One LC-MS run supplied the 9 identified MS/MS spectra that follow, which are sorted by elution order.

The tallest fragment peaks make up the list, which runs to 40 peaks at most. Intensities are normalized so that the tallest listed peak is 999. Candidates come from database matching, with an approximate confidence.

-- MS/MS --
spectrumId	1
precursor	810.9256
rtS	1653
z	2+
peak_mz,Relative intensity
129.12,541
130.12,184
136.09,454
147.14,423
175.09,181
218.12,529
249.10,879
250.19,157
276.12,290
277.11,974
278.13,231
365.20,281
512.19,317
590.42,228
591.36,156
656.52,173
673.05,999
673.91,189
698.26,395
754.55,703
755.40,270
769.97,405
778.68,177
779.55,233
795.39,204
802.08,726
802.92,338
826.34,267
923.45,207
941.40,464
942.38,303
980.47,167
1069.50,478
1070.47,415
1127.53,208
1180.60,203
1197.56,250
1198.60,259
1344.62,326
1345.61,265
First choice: IYFQKDKGEFFAK (confident)
Peak assignments: y1-H2O (129.12); immonium Y (136.09); y1 (147.14); y2 (218.12); a2 (249.10); b2 (277.11); y3 (365.20); y4 (512.19); y10-H2O^2 (590.42); y11^2 (673.05); y6 (698.26); y12^2 (754.55); b6 (795.39); parent-H2O^2 (802.08); y7 (826.34); b7 (923.45); y8 (941.40); y8+i (942.38); b8 (980.47); y9 (1069.50); y10-NH3 (1180.60); y10 (1197.56); y11 (1344.62); y11+i (1345.61)

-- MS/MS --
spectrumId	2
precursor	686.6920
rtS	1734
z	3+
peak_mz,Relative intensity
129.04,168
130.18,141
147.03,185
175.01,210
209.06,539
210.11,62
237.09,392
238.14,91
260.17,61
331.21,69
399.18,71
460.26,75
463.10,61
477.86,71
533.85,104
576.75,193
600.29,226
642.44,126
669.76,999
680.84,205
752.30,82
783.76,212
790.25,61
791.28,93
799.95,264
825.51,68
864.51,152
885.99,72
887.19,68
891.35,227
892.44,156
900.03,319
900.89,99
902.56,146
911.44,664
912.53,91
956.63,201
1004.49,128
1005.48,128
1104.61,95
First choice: RLEERGYEIHISDEALK (fairly confident)
Peak assignments: a1 or y1-H2O (129.04); y1 (147.03); y2 (260.17); y3 (331.21); b3 (399.18); y4 (460.26); b13^3 (533.85); b14^3 (576.75); b10^2 (642.44); parent-H2O^3 (680.84); b13-H2O^2 or b13-NH3^2 (791.28); b13^2 (799.95); b14^2 (864.51); y15-H2O^2 (885.99); b15-H2O^2 or b15-NH3^2 (891.35); b15^2 (900.03); b16^2 (956.63)

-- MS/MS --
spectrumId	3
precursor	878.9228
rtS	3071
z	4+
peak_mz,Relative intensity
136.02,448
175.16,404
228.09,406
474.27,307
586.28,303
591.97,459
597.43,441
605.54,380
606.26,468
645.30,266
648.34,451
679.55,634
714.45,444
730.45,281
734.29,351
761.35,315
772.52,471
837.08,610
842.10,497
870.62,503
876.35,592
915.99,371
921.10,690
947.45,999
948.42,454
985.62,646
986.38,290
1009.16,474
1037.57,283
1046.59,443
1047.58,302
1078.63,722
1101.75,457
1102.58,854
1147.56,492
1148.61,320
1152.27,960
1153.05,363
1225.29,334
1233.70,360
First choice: TRAAGEKPENGVFWESAGEGEYTVADITKEDR (confident)
Peak assignments: immonium Y (136.02); y1 (175.16); y8^2 (474.27); b6 (586.28); y5 (648.34); b13^2 (679.55); b7 (714.45); y6 (761.35); b14^2 (772.52); b15^2 (837.08); y15^2 (842.10); y7 (876.35); b17^2 (915.99); y17^2 (921.10); y8 (947.45); y8+i (948.42); y18^2 (985.62); b19^2 (1009.16); b20^2 or b10-NH3 (1037.57); y9 (1046.59); y9+i (1047.58); y19^2 (1078.63); y10 (1147.56); y10+i (1148.61); y20^2 (1152.27)

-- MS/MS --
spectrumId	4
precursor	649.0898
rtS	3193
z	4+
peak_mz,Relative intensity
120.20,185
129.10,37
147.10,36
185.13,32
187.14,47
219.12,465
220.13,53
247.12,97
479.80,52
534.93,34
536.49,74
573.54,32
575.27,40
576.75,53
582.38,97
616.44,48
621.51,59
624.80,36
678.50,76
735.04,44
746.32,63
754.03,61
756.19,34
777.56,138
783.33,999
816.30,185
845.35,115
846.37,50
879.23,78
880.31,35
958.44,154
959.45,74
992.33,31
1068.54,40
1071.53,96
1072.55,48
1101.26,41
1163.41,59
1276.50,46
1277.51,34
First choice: FVSNERGGYDINGLILVEREGQK (fairly confident)
Peak assignments: y1 (147.10); a2 (219.12); b2 (247.12); y8^2 (479.80); y11^2 (621.51); y12^2 (678.50); y13^2 (735.04); y6 (746.32); y21-NH3^3 or y21-H2O^3 (777.56); y21^3 or y14-H2O^2 (783.33); y22^3 or b22^3 (816.30); y7 (845.35); y7+i (846.37); y8 (958.44); y8+i (959.45); b9-H2O (992.33); y9 (1071.53); y9+i (1072.55)

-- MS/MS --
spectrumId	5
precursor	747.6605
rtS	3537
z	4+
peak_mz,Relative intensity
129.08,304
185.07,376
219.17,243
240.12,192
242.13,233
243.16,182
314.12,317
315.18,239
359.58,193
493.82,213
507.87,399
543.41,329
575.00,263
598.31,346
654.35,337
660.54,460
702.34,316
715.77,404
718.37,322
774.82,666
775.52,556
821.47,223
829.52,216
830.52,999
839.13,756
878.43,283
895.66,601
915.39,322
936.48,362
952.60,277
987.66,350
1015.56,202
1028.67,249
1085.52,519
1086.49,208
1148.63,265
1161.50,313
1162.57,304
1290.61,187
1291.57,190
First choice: FVGINQAGQVALLQTQGNPDGHVILRGGK (fairly confident)
Peak assignments: y1-H2O (129.08); a2 (219.17); y11^2 (575.00); y13^2 (660.54); y15^2 (774.82); y16^2 (839.13); y17^2 or y26^3 (895.66); b9 (915.39); y9 (936.48); y19^2 (987.66); b11 (1085.52); b11+i (1086.49); y11 (1148.63)

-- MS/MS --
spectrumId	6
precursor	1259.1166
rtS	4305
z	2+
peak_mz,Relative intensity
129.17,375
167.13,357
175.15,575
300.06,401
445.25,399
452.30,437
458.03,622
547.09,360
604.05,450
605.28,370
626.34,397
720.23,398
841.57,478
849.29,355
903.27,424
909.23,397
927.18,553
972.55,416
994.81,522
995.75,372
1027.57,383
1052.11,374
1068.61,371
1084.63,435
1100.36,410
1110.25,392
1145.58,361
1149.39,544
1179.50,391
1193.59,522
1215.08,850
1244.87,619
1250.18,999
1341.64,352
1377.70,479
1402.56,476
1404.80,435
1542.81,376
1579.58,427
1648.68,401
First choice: LADDALNGVTGLVEYHEHFNRF (fairly confident)
Peak assignments: b3 (300.06); y5 (720.23); y6 (849.29); y18^2 (1052.11); y8 (1149.39); parent-H2O^2 (1250.18); y10 (1377.70); y13 (1648.68)

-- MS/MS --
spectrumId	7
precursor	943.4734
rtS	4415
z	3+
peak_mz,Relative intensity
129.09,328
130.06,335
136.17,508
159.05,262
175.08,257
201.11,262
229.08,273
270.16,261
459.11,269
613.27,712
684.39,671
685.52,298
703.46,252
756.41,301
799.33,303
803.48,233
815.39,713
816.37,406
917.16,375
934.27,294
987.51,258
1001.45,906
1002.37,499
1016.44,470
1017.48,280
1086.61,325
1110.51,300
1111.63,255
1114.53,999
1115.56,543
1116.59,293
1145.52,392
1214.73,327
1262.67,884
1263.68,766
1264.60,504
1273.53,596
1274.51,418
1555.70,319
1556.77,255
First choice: SRWSGSQQVEQPTGSVLWMAPEVIR (fairly confident)
Peak assignments: immonium W (159.05); y1 (175.08); y2-H2O (270.16); b8^2 (459.11); y5 (613.27); y6 (684.39); y6+i (685.52); b15-H2O^2 (799.33); y7 (815.39); y7+i (816.37); y8 (1001.45); y8+i (1002.37); b9 (1016.44); b9+i (1017.48); y9 (1114.53); y9+i (1115.56); b10 (1145.52); b11 (1273.53); b11+i (1274.51); y14 (1555.70); y14+i (1556.77)

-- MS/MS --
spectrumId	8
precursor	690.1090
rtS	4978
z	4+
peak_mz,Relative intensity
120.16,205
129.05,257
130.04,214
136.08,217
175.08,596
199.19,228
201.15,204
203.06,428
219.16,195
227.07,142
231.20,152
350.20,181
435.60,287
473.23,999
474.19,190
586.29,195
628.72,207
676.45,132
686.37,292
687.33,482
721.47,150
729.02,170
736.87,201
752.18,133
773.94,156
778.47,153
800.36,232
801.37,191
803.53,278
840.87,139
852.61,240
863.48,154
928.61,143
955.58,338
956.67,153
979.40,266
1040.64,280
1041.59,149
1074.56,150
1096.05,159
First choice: MAFAEQGITELSKHVDSLITIPNDK (fairly confident)
Peak assignments: immonium F (120.16); y1-H2O (129.05); a2 (175.08); b2 (203.06); b3 (350.20); y4 (473.23); y4+i (474.19); y5 (586.29); y12^2 (676.45); y6 (687.33); y20^3 (736.87); y7 (800.36); y22^3 (803.53); y15^2 (840.87); y23^3 (852.61); y17^2 (955.58); b18^2 (979.40); y19^2 (1040.64)

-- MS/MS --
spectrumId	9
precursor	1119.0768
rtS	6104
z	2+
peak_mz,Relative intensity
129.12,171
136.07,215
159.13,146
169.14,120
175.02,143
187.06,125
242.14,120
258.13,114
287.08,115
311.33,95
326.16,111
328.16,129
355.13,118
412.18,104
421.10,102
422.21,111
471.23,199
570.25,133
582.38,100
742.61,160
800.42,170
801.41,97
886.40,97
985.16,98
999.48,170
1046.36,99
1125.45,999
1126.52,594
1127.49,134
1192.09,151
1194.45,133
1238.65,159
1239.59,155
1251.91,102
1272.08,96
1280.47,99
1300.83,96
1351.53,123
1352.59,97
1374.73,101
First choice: GLTGQISNDIIPIDYTDFVR (fairly confident)
Peak assignments: immonium Y (136.07); y1 (175.02); y3 (421.10); b6 (570.25); y6 (800.42); y6+i (801.41); b9 (886.40); b10 (999.48); y9 (1125.45); y9+i (1126.52); y10 (1238.65); y10+i (1239.59); y11 (1351.53); y11+i (1352.59)

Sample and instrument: Proteins were cut into peptides with trypsin. The instrument in this experiment was Orbitrap Fusion; ions were fragmented by HCD. Fragments were measured at unit resolution, so match them within 0.5 m/z.